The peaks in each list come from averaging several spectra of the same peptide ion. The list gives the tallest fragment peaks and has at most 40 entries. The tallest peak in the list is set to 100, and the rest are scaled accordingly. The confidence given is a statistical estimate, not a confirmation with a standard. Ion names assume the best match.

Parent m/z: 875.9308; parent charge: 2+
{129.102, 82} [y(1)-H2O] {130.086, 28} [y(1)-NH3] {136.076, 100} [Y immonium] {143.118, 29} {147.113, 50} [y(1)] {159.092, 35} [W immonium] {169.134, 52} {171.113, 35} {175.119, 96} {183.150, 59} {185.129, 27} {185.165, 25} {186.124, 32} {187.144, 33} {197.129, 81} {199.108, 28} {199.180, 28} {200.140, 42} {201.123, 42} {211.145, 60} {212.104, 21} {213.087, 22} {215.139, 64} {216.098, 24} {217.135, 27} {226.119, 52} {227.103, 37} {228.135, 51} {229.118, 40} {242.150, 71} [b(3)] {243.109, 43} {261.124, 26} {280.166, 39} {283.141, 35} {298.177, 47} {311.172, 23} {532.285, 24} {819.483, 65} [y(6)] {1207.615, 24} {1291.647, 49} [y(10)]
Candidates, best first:
  AGIMSPEMDPYWLLK (90%)
Molecular formula: C81H123N17O22S2
Monoisotopic mass: 1749.8470 Da
Share of listed intensity explained: 27%
Source protein: Probable dehydratase PflD (pflD, P32674)
Organism: Escherichia coli
Order taken from the database: A1-I3, M4-S5, P6-D9, P10-L14

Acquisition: The sample derives from Escherichia coli. Ion dissociation was performed by HCD.